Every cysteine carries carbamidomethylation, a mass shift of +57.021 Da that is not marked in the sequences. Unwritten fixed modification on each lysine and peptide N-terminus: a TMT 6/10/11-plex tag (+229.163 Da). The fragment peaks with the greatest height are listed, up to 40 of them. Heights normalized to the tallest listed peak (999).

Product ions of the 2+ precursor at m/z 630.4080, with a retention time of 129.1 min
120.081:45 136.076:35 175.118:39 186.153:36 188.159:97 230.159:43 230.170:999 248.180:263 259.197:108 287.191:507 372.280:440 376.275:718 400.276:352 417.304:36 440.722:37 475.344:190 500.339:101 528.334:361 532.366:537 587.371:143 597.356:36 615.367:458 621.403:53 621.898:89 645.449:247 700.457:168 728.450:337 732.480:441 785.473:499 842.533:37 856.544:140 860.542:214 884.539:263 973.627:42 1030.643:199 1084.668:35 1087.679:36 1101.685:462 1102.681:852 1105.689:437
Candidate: GIQSLGVK
Estimated confidence: 99%
PTMs: only the fixed ones
Calculated monoisotopic mass: 1258.8015 Da
Precursor mass error: -0.0 ppm
Intensity explained: 74%
Neutral mass: 1258.801 Da
Identified fragments:
230.170  intact tag
376.275  y1
532.366  y3
287.191  b1
785.473  b6
615.367  b4
732.480  y5
372.280  a2
528.334  b3
400.276  b2
728.450  b5
884.539  b7
645.449  y4
860.542  y6
475.344  y2
700.457  a5
587.371  a4
856.544  a7
259.197  a1
500.339  a3
621.898  parent-17(2+)
621.403  parent-18(2+)
973.627  y7
842.533  y6-18
597.356  b4-18

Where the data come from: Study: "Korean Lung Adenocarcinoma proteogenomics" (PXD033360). This one is from Homo sapiens. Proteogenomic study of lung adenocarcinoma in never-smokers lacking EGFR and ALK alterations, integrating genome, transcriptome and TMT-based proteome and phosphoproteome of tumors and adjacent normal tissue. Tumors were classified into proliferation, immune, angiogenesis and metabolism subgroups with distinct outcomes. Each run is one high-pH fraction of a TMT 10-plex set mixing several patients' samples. Conditions of this sample: material: lung tissue; clinical group: never-smoker lung adenocarcinoma without EGFR or ALK alteration; extract: tryptic peptides, high-pH reversed-phase fraction, global proteome; fraction: 19. Protease for the digest: trypsin. Acquisition details: instrument Q Exactive, fragmentation HCD.